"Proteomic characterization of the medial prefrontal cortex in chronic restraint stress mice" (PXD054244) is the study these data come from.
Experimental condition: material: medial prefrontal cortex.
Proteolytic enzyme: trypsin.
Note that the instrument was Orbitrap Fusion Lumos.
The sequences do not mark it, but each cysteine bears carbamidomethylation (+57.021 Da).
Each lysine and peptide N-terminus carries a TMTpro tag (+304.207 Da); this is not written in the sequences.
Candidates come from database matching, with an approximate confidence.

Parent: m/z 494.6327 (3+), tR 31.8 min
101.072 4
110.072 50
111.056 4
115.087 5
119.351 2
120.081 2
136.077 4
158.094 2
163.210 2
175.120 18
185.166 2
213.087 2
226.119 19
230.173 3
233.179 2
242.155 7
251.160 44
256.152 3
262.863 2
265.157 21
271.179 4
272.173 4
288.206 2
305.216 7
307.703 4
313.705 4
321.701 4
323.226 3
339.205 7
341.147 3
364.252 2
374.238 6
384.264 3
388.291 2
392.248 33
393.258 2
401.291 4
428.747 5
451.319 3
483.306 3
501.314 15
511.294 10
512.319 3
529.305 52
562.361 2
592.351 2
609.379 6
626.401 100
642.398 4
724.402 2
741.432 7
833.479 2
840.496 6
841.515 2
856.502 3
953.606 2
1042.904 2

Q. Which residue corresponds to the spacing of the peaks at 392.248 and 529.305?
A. The gap comes to 137.057. The residue that fits is histidine (H), residue mass 137.059.

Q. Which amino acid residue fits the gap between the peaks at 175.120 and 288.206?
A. Observed difference: 113.086. Matching residue: leucine or isoleucine (L/I). Residue mass: 113.084.

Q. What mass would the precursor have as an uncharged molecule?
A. Taking the proton mass 1.00728 off the m/z and then multiplying by 3 gives 1480.876 Da.

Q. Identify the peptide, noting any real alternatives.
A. SHLVDPQILR
Posterior probability: 99%

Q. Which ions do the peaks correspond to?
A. 101.072 -> imm. Q; 110.072 -> imm. H; 158.094 -> y1-NH3; 175.120 -> y1; 213.087 -> int(DP); 226.119 -> int(PQ); 256.152 -> b2-H2O(2+); 265.157 -> b2(2+); 271.179 -> y2-NH3; 288.206 -> y2; 305.216 -> whole tag; 313.705 -> y5(2+); 321.701 -> b3(2+); 339.205 -> int(PQI); 341.147 -> int(DPQ); 364.252 -> a1; 384.264 -> y3-NH3; 392.248 -> b1; 401.291 -> y3; 428.747 -> b5(2+); 501.314 -> a2; 511.294 -> b2-H2O; 512.319 -> y4-NH3; 529.305 -> b2; 609.379 -> y5-NH3; 626.401 -> y5; 642.398 -> b3; 724.402 -> y6-NH3; 741.432 -> y6; 840.496 -> y7; 856.502 -> b5